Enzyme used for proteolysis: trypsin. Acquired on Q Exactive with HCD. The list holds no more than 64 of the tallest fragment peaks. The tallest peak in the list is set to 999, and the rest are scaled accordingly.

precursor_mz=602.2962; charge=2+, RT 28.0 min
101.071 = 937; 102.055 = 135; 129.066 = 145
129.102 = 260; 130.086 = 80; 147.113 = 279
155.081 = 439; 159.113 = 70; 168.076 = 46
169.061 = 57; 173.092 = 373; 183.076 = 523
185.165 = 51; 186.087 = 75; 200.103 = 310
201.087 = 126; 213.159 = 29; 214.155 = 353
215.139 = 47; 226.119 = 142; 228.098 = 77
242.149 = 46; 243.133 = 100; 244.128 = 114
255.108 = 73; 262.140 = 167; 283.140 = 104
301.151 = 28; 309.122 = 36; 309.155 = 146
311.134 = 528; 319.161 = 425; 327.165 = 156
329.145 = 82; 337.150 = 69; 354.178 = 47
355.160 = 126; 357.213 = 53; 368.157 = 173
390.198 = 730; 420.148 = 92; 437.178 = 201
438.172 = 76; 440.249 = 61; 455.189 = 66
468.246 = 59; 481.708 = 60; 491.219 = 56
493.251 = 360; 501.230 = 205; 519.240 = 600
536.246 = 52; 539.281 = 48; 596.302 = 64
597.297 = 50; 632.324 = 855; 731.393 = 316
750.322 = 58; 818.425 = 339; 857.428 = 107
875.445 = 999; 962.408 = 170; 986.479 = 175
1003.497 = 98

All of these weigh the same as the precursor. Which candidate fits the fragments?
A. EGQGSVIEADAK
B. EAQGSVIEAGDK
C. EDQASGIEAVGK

Answer: B (EAQGSVIEAGDK).

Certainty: almost certain, 99%
Assigned peaks:
* 147.11 = y1
* 262.14 = y2
* 319.16 = y3
* 390.20 = y4
* 519.24 = y5
* 632.32 = y6
* 731.39 = y7
* 818.43 = y8
* 875.45 = y9
* 1003.50 = y10
* 201.09 = b2
* 329.15 = b3
* 129.10 = y1-H2O
* 130.09 = y1-NH3
* 244.13 = y2-H2O
* 501.23 = y5-H2O
* 857.43 = y9-H2O
* 986.48 = y10-NH3
* 493.25 = y10-H2O++
* 183.08 = b2-H2O
* 311.13 = b3-H2O
* 368.16 = b4-H2O
* 455.19 = b5-H2O
* 102.06 = a1
* 173.09 = a2
* 301.15 = a3
* 129.07 = int. AG
* 185.17 = int. VI-CO
* 186.09 = int. QG
* 200.10 = int. AQ
* 213.16 = int. VI
* 215.14 = int. IE-CO
* 243.13 = int. IE
* 357.21 = int. GSVI
* 101.07 = imm. Q